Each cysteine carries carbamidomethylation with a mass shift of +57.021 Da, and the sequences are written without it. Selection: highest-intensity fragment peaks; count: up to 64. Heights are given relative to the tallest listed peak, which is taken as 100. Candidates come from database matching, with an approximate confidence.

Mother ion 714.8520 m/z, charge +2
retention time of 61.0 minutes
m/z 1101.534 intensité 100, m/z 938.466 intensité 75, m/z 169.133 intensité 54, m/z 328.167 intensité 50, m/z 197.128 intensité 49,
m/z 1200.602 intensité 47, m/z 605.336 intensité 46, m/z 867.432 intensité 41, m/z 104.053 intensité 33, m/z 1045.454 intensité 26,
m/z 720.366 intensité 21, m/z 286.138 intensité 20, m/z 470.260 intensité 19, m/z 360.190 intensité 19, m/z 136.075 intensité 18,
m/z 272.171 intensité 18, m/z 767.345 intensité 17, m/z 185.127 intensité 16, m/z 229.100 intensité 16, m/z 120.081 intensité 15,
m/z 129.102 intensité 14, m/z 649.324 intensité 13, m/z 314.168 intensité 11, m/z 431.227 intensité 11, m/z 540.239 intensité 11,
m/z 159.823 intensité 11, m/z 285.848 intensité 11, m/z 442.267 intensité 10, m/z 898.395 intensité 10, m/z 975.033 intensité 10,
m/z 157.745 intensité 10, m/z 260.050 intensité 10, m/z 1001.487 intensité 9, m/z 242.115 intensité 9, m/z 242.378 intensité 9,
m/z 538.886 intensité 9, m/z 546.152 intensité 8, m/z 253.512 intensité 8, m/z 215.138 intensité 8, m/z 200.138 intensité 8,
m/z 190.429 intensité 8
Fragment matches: 272.17 y2 | 605.34 y5 | 720.37 y6 | 867.43 y7 | 938.47 y8 | 1101.53 y9 | 1200.60 y10 | 649.32 y11^2 | 229.10 b2 | 328.17 b3 | 169.13 internal PV-28 | 197.13 internal PV | 360.19 internal PVY | 431.23 internal PVYA | 104.05 immonium M | 120.08 immonium F | 136.08 immonium Y
Interpretation: MPVYAFDYGIPR
Probability: 0.99
Other candidates: -
Formula: C68H97N15O17S
Intensity explained: 69%
Bond coverage: 8 of 11
From protein: Protocadherin-like protein (LOC116305383, A0A6P8IZC5)
Protein positions: 1881-1892
Neutral mass: 1427.689 Da

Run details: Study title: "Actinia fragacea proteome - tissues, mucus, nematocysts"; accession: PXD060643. Material from Actinia fragacea was analysed. For digestion, trypsin was used. Instrument of acquisition: Q Exactive HF.